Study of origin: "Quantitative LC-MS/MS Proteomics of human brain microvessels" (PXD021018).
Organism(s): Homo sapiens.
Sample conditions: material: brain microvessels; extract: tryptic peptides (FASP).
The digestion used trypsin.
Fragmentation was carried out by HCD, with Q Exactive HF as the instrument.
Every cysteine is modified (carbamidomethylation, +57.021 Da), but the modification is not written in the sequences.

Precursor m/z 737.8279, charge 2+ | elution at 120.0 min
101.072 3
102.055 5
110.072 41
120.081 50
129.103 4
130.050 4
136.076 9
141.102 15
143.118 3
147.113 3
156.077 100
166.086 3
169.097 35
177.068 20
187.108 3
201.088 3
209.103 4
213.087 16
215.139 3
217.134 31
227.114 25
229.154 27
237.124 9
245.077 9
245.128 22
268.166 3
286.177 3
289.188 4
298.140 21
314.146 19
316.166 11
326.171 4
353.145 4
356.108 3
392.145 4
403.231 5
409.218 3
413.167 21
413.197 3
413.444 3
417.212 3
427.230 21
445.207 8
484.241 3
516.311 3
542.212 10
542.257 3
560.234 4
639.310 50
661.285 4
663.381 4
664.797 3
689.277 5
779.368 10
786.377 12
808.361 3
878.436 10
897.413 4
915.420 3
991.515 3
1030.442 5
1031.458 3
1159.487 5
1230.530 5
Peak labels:
| m/z | ion |
|---|---|
| 102.06 | imm. E |
| 110.07 | imm. H |
| 120.08 | imm. F |
| 141.10 | internal PA-CO |
| 156.08 | y1 |
| 169.10 | internal PA |
| 201.09 | internal AE |
| 209.10 | y2-H2O |
| 213.09 | internal PD |
| 217.13 | a2 |
| 227.11 | y2 |
| 245.08 | internal ED |
| 245.13 | b2 |
| 298.14 | internal PAE |
| 314.15 | y3 |
| 316.17 | b3 |
| 326.17 | internal PDL |
| 392.15 | internal DEF |
| 409.22 | y4-H2O |
| 413.17 | internal PAED |
| 417.21 | a4 |
| 427.23 | y4 |
| 445.21 | b4 |
| 484.24 | internal PDLSA |
| 542.21 | internal PAEDE |
| 542.26 | y5 |
| 560.23 | b5 |
| 639.31 | y6 |
| 661.29 | a6 |
| 689.28 | b6 |
| 786.38 | y7 |
| 897.41 | y8-H2O |
| 915.42 | y8 |
| 1030.44 | y9 |
| 1159.49 | y10 |
| 1230.53 | y11 |
Putative peptide: FPAEDEFPDLSAH [almost certain, 99%]
PTMs: none
Elemental formula: C67H91N15O23
Mass error: +0.0 ppm
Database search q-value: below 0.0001
Protein: Creatine kinase B-type (CKB, P12277)
Taxon: Homo sapiens
Measured neutral mass: 1473.641 Da
Peptide ends: one end was not made by the enzyme